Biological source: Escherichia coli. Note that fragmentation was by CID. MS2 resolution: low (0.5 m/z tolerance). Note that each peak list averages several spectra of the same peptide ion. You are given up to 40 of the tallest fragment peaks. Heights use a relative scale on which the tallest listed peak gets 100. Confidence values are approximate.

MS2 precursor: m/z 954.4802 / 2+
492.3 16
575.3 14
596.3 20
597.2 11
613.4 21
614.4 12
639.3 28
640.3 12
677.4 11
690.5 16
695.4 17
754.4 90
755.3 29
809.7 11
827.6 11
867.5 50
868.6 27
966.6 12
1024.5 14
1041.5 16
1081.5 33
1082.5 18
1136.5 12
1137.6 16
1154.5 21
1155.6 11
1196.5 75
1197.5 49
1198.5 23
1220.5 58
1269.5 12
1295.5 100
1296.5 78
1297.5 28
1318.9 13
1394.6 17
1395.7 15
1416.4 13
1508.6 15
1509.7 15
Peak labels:
y4	492.3
y5 +F	639.3
y6 +D	754.4
y7 +I	867.5
y8 +V	966.6
y9 +D	1081.5
y10 +D	1196.5
y11 +V	1295.5
y12 +V	1394.6
y13 +N	1508.6
b6	613.4
b8 +VD	827.6
b10 +DV	1041.5
b11 +I	1154.5
b12 +D	1269.5
b6-NH3	596.3
b7-NH3	695.4
b10-NH3	1024.5
b11-H2O	1136.5
b11-NH3	1137.6
y5 M+1	640.3
y6 M+1	755.3
y7 M+1	868.6
y9 M+1	1082.5
b11 M+1	1155.6
y10 M+1	1197.5
y11 M+1	1296.5
y12 M+1	1395.7
y13 M+1	1509.7
Sequences that fit: {"LTNANVVDDVIDFM[Oxidation]LGR": "very high, 99%"}
PTMs: oxidation on M14
Chemical formula: C82H134N22O28S
Share of listed intensity explained: 80%
Source protein: Glycine--tRNA ligase beta subunit (glyS, P00961)
Organism: Escherichia coli